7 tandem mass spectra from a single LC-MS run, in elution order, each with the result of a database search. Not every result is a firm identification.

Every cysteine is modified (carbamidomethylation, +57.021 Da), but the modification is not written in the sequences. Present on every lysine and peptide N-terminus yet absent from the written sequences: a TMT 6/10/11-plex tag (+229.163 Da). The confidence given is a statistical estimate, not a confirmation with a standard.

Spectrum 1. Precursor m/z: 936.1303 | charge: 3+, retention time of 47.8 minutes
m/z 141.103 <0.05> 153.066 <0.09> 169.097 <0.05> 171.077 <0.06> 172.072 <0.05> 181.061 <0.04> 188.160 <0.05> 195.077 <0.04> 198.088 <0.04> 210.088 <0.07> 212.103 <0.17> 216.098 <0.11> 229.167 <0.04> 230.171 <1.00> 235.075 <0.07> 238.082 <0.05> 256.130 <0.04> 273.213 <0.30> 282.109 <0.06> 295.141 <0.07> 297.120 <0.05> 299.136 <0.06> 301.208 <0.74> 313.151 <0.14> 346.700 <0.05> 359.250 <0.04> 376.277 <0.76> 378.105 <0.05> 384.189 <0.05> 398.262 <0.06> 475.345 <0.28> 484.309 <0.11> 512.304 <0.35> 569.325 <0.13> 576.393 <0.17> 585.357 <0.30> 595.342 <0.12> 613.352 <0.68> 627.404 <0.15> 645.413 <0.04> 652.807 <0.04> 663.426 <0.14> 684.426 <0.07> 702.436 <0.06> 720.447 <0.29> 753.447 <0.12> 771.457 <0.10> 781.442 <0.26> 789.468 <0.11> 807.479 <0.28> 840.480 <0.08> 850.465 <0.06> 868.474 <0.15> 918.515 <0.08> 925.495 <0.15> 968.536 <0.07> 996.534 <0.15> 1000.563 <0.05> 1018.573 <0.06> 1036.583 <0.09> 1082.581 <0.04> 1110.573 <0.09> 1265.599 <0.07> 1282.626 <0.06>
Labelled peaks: nothing assigned
Candidate: not identified

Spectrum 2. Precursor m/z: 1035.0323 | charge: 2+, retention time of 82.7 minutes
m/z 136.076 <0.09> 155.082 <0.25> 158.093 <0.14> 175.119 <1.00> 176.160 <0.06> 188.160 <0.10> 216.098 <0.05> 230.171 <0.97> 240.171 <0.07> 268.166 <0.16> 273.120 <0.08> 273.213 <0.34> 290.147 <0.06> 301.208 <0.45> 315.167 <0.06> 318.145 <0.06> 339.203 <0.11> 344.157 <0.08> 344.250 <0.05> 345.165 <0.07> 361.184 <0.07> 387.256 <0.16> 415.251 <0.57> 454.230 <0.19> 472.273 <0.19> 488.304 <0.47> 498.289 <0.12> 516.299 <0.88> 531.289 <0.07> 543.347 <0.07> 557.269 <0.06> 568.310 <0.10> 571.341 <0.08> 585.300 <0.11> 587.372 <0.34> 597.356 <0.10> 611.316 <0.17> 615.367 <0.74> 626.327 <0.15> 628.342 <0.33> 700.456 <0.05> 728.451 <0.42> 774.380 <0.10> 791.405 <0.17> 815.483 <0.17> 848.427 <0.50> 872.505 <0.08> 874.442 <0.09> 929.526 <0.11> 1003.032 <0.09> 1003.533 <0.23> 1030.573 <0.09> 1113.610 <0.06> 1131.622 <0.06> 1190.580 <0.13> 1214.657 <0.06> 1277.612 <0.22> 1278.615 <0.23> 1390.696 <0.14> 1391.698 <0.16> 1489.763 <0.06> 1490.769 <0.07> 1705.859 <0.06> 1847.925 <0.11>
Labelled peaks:
m/z 175.119: y1
m/z 290.147: y2
m/z 361.184: y3
m/z 531.289: y5
m/z 628.342: y6
m/z 791.405: y7
m/z 301.208: b1
m/z 415.251: b2
m/z 516.299: b3
m/z 615.367: b4
m/z 728.451: b5
m/z 815.483: b6
m/z 872.505: b7
m/z 929.526: b8
m/z 1030.573: b9
m/z 1131.622: b10
m/z 158.093: y1-NH3
m/z 273.120: y2-NH3
m/z 344.157: y3-NH3
m/z 611.316: y6-NH3
m/z 774.380: y7-NH3
m/z 874.442: y8-CH4SO
m/z 1190.580: y12-CH4SO
m/z 1277.612: y13-CH4SO
m/z 1390.696: y14-CH4SO
m/z 1489.763: y15-CH4SO
m/z 498.289: b3-H2O
m/z 597.356: b4-H2O
m/z 1113.610: b10-H2O
m/z 1214.657: b11-CH4SO
m/z 273.213: a1
m/z 387.256: a2
m/z 488.304: a3
m/z 587.372: a4
m/z 700.456: a5
m/z 1003.032: parent-CH4SO^2+
m/z 155.082: int. PG
m/z 216.098: int. NT
m/z 268.166: int. PGI
m/z 315.167: int. NTV
m/z 318.145: int. YPG
m/z 339.203: int. PGIA
m/z 454.230: int. PGIAD
m/z 136.076: imm(Y)
m/z 230.171: cleaved tag
m/z 1278.615: y13-CH4SO M+1
m/z 1391.698: y14-CH4SO M+1
m/z 1490.769: y15-CH4SO M+1
Candidate: ANTVLSGGTTM(ox)YPGIADR [weak] / ANTVLSGGTTM(ox)YPGLADR [weak]
The I/L forms fit the peaks equally well.

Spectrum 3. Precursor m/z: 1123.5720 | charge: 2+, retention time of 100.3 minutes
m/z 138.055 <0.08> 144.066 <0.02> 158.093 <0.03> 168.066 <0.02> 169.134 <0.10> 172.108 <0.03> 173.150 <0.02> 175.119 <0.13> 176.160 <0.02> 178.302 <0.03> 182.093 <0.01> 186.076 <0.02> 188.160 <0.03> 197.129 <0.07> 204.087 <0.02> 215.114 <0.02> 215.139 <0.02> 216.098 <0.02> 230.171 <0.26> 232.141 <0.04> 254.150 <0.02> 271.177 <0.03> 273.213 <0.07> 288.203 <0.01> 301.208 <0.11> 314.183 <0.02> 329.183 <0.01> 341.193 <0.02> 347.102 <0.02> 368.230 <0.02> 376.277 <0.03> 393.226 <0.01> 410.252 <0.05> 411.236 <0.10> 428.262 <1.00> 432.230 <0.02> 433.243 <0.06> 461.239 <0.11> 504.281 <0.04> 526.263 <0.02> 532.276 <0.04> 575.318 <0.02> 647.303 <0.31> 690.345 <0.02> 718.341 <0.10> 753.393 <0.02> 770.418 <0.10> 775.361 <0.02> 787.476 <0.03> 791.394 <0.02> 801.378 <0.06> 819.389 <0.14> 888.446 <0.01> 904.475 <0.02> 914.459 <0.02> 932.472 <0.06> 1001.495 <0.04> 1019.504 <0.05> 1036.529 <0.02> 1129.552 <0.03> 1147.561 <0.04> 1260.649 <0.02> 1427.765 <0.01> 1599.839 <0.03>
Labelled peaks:
m/z 175.119: y1
m/z 232.141: y2
m/z 428.262: y4
m/z 770.418: y7
m/z 1599.839: y15
m/z 301.208: b1
m/z 461.239: b2
m/z 532.276: b3
m/z 647.303: b4
m/z 718.341: b5
m/z 819.389: b6
m/z 932.472: b7
m/z 1019.504: b8
m/z 1147.561: b9
m/z 1260.649: b10
m/z 158.093: y1-NH3
m/z 215.114: y2-NH3
m/z 314.183: y3-NH3
m/z 410.252: y4-H2O
m/z 411.236: y4-NH3
m/z 526.263: y5-NH3
m/z 753.393: y7-NH3
m/z 801.378: b6-H2O
m/z 914.459: b7-H2O
m/z 1001.495: b8-H2O
m/z 1129.552: b9-H2O
m/z 273.213: a1
m/z 433.243: a2
m/z 504.281: a3
m/z 690.345: a5
m/z 791.394: a6
m/z 904.475: a7
m/z 169.134: int. PV-CO
m/z 197.129: int. PV
m/z 215.139: int. TL
m/z 216.098: int. SQ
m/z 254.150: int. PVG
m/z 329.183: int. LSQ
m/z 347.102: int. CAD
m/z 230.171: cleaved tag
Candidate: ACADATLSQITN(deam)NIDPVGR [very strong]

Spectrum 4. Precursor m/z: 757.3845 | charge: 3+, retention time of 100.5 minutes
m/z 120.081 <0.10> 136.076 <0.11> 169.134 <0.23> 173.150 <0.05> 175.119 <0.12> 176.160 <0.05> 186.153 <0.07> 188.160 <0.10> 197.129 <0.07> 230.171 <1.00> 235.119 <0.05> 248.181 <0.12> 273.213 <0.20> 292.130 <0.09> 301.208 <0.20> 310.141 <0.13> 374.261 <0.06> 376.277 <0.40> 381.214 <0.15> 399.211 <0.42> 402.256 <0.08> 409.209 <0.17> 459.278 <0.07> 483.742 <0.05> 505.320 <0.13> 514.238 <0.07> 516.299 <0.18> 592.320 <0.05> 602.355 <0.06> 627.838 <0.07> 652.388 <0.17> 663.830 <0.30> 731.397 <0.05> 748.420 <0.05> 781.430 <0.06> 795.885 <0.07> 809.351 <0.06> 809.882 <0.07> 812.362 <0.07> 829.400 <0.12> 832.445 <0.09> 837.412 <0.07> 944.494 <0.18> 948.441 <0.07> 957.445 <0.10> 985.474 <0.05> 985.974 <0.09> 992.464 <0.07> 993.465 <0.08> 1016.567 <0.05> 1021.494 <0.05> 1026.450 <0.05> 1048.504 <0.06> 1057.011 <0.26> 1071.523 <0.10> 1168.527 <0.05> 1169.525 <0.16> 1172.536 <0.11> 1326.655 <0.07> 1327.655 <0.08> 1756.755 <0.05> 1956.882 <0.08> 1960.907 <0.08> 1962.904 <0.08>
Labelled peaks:
m/z 376.277: y1
m/z 505.320: y2
m/z 652.388: y3
m/z 781.430: y4
m/z 944.494: y5
m/z 829.400: y12^2+
m/z 985.474: y16^2+
m/z 301.208: b1
m/z 402.256: b2
m/z 459.278: b3
m/z 516.299: b4
m/z 1326.655: b12
m/z 273.213: a1
m/z 374.261: a2
m/z 120.081: imm(F)
m/z 136.076: imm(Y)
m/z 230.171: cleaved tag
m/z 985.974: y16^2+ M+1
m/z 1327.655: b12 M+1
Candidate: ATGGPYGSLGVDYEFEK and a sodium ion in place of a proton (+21.982 Da), position not fixed by the fragments [strong]

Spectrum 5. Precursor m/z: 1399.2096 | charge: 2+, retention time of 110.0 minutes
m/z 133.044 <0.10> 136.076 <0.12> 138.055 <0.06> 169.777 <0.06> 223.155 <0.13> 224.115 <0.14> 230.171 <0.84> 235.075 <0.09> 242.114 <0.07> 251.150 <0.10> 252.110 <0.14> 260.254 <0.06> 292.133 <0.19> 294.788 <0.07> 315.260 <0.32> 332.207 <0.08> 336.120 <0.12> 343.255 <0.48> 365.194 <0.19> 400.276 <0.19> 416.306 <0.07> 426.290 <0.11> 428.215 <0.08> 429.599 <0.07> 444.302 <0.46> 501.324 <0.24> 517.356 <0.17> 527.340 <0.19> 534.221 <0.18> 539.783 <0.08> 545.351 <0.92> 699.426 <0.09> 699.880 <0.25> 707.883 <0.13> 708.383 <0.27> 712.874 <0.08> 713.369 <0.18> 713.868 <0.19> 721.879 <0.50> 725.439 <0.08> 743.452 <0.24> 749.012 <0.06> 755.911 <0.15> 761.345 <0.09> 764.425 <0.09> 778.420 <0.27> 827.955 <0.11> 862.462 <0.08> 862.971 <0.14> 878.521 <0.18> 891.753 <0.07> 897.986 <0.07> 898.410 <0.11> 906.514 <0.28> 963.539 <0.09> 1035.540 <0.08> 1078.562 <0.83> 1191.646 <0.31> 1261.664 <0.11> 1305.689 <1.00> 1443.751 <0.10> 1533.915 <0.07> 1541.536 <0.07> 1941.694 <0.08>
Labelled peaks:
m/z 292.133: y2
m/z 343.255: b1
m/z 444.302: b2
m/z 545.351: b3
m/z 743.452: b5
m/z 906.514: b6
m/z 963.539: b7
m/z 1078.562: b8
m/z 1191.646: b9
m/z 1305.689: b10
m/z 778.420: b12^2+
m/z 827.955: b13^2+
m/z 426.290: b2-H2O
m/z 527.340: b3-H2O
m/z 725.439: b5-H2O
m/z 862.462: b14-H2O^2+
m/z 897.986: b15-H2O^2+
m/z 315.260: a1
m/z 416.306: a2
m/z 517.356: a3
m/z 878.521: a6
m/z 223.155: int. HL-CO
m/z 224.115: int. NH-CO
m/z 235.075: int. M(ox)S
m/z 251.150: int. HL
m/z 252.110: int. NH
m/z 336.120: int. YGD
m/z 365.194: int. LNH
m/z 534.221: int. PTYGD
m/z 133.044: imm(C(cam))
m/z 136.076: imm(Y)
m/z 230.171: cleaved tag
m/z 862.971: b14-H2O^2+ M+1
Candidate: LTTPTYGDLNHLVSATM(ox)SGVTTCL [very strong]

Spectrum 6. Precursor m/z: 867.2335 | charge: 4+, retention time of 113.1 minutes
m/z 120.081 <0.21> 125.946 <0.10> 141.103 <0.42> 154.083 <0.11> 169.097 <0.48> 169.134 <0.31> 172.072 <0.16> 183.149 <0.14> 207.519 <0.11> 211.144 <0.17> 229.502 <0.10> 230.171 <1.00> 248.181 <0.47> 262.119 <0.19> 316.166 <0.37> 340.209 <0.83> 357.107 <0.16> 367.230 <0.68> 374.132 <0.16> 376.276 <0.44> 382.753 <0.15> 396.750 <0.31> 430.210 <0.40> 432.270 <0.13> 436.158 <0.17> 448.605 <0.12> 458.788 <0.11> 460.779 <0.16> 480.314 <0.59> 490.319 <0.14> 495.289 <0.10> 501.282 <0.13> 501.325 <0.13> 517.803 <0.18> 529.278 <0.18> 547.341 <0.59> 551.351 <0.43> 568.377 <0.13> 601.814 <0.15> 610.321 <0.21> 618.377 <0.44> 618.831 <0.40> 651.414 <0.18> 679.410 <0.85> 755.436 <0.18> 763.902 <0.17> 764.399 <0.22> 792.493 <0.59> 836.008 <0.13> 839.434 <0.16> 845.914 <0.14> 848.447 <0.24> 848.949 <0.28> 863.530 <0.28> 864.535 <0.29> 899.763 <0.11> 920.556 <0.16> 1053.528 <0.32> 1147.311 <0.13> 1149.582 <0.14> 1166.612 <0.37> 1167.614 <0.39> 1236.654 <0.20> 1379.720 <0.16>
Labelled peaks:
m/z 376.276: y1
m/z 490.319: y2
m/z 547.341: y3
m/z 618.377: y4
m/z 755.436: y5
m/z 1053.528: y9
m/z 1166.612: y10
m/z 1379.720: y12
m/z 763.902: y13^2+
m/z 367.230: b1
m/z 480.314: b2
m/z 551.351: b3
m/z 679.410: b4
m/z 340.209: b4^2+
m/z 792.493: b5
m/z 396.750: b5^2+
m/z 863.530: b6
m/z 432.270: b6^2+
m/z 920.556: b7
m/z 460.779: b7^2+
m/z 517.803: b8^2+
m/z 1236.654: b10
m/z 618.831: b10^2+
m/z 1149.582: y10-NH3
m/z 839.434: y15-NH3^2+
m/z 610.321: b10-NH3^2+
m/z 651.414: a4
m/z 141.103: int. PA-CO
m/z 169.097: int. PA
m/z 172.072: int. GN
m/z 183.149: int. LP-CO
m/z 211.144: int. LP
m/z 262.119: int. FN
m/z 316.166: int. PAF
m/z 374.132: int. GNSD
m/z 430.210: int. PAFN
m/z 529.278: int. PAFNV
m/z 120.081: imm(F)
m/z 230.171: cleaved tag
m/z 764.399: y13^2+ M+1
m/z 864.535: b6 M+1
m/z 1167.614: y10 M+1
Candidate: HIAQLAGNSDLILPVPAFNVIN(-nh3)GGSHAGNK [moderate]

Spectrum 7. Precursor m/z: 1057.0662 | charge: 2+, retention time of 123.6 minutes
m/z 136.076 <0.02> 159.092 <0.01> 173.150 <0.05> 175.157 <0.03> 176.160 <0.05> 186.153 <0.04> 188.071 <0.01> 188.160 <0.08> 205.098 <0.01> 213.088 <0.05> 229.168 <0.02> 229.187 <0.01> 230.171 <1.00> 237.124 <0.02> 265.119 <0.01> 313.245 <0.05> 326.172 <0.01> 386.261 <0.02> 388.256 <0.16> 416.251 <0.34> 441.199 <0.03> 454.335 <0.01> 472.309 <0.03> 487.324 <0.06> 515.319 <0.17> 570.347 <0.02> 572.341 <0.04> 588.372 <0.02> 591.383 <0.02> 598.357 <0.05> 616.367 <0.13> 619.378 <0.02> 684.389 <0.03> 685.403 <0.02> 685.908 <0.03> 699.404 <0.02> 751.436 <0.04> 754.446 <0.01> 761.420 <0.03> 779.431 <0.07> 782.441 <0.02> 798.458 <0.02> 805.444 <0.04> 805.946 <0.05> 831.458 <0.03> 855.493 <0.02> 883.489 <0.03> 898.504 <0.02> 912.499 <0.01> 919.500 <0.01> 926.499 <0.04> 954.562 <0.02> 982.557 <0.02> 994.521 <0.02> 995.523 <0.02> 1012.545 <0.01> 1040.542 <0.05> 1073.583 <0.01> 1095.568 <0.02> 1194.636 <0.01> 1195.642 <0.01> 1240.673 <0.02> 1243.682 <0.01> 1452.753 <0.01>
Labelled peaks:
m/z 205.098: y1
m/z 1073.583: y7
m/z 416.251: b1
m/z 515.319: b2
m/z 616.367: b3
m/z 779.431: b4
m/z 926.499: b5
m/z 1040.542: b6
m/z 699.404: b7^2+
m/z 805.444: b9^2+
m/z 919.500: b11^2+
m/z 598.357: b3-H2O
m/z 761.420: b4-H2O
m/z 388.256: a1
m/z 487.324: a2
m/z 588.372: a3
m/z 751.436: a4
m/z 898.504: a5
m/z 1012.545: a6
m/z 326.172: int. PDI
m/z 441.199: int. PDID
m/z 570.347: int. KPD
m/z 619.378: int. FNK
m/z 684.389: int. NKPD
m/z 782.441: int. YFNK
m/z 136.076: imm(Y)
m/z 159.092: imm(W)
m/z 230.171: cleaved tag
m/z 805.946: b9^2+ M+1
Candidate: WVTYFNKPDIDAW [very strong]

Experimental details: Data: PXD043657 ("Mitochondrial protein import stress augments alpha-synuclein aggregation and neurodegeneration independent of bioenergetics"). Organism: Mus musculus. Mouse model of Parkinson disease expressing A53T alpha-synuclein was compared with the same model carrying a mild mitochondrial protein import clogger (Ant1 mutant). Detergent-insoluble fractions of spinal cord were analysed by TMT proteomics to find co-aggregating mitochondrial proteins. Recorded for this sample: material: spinal cord, Triton X-100 insoluble fraction; extract: 0.5% Triton X-100 insoluble fraction. Peptides were produced with trypsin as the protease. MS instrument: Orbitrap Fusion Lumos.